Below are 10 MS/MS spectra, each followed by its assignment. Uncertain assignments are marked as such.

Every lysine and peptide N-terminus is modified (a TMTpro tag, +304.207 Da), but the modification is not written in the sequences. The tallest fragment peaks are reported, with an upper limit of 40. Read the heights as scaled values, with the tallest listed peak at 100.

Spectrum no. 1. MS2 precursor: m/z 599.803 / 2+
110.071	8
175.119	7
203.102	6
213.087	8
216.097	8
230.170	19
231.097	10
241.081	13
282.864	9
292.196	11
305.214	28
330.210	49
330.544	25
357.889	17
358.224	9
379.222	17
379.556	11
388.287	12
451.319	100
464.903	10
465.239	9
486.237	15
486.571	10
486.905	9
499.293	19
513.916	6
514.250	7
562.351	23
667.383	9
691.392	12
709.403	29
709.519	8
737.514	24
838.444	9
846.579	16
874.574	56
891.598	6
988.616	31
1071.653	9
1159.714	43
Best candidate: unidentified

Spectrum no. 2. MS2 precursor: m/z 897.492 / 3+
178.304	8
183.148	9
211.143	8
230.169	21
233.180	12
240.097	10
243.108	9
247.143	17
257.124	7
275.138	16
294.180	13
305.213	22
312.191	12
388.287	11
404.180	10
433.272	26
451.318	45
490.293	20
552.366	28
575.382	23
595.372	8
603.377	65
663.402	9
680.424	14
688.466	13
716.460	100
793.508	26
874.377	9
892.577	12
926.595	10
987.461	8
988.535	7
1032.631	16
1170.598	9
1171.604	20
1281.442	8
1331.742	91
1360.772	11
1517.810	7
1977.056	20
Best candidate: unassigned

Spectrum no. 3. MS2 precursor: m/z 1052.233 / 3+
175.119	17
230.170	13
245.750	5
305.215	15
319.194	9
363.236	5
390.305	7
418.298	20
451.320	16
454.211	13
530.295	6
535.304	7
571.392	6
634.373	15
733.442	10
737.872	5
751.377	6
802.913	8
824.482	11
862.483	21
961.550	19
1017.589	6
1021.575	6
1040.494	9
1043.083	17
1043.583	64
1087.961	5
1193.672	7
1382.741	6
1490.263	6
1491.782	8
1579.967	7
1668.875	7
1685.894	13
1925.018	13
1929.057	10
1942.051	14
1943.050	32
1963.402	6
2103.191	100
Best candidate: not identified

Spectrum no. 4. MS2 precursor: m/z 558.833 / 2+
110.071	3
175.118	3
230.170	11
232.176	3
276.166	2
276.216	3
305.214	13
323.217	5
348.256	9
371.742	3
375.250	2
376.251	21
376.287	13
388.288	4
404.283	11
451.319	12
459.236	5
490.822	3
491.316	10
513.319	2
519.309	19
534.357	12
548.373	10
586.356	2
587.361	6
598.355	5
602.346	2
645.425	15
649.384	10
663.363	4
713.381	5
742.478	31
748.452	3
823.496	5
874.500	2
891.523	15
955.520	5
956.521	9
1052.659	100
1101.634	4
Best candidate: unknown

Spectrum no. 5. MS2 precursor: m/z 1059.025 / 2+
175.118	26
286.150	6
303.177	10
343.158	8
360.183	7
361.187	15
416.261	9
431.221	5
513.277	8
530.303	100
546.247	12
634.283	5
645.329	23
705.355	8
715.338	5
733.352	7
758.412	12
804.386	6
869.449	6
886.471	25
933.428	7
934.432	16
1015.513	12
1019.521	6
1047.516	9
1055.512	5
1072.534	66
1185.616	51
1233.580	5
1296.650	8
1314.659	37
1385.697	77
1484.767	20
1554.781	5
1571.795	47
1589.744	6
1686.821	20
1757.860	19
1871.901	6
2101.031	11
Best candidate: no confident match

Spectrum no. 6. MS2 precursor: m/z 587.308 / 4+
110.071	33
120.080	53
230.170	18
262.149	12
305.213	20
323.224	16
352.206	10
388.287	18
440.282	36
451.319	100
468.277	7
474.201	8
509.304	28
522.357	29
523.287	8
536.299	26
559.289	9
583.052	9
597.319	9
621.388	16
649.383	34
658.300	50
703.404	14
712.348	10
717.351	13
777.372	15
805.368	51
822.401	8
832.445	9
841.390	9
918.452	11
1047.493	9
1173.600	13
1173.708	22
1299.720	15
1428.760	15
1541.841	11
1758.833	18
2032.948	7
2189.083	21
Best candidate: unidentified

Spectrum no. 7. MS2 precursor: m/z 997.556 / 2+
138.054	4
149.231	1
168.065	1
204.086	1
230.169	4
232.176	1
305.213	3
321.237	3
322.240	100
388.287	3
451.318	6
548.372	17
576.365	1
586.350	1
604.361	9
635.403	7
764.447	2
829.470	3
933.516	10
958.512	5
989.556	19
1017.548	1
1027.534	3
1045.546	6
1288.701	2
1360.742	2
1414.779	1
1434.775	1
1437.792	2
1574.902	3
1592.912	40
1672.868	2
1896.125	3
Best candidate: no reliable match

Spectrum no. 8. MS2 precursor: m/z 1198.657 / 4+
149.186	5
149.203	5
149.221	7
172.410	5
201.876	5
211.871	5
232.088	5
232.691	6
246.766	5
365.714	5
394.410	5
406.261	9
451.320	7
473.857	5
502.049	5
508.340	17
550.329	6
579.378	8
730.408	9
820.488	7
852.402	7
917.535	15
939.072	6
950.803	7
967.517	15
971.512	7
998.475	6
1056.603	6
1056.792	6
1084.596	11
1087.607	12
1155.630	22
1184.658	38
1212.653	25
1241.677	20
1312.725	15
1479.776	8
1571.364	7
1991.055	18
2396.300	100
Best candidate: none found

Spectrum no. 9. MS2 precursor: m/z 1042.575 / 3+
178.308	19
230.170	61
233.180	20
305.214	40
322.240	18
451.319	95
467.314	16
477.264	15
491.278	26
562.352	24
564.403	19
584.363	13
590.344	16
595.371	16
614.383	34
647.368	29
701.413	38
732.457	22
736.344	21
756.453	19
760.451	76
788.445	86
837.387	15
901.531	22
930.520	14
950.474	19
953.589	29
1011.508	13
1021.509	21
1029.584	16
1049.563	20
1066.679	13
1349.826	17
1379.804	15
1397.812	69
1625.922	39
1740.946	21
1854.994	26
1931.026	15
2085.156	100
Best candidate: unassigned

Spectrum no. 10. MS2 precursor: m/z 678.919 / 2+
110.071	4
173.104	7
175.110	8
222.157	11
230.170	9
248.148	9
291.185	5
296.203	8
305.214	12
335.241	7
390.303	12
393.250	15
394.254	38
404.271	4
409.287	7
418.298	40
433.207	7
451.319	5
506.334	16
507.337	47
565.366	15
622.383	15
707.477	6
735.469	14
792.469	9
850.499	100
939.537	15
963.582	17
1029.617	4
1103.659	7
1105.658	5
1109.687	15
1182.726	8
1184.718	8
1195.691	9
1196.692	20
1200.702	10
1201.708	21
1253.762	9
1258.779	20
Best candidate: unassigned

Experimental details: Species sampled: Mus musculus. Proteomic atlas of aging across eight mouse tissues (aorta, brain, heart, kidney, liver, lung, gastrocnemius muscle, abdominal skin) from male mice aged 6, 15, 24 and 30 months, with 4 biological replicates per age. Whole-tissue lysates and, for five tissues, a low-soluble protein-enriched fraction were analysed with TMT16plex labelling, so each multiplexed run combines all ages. Digestion was done with trypsin. Run on Orbitrap Fusion Lumos.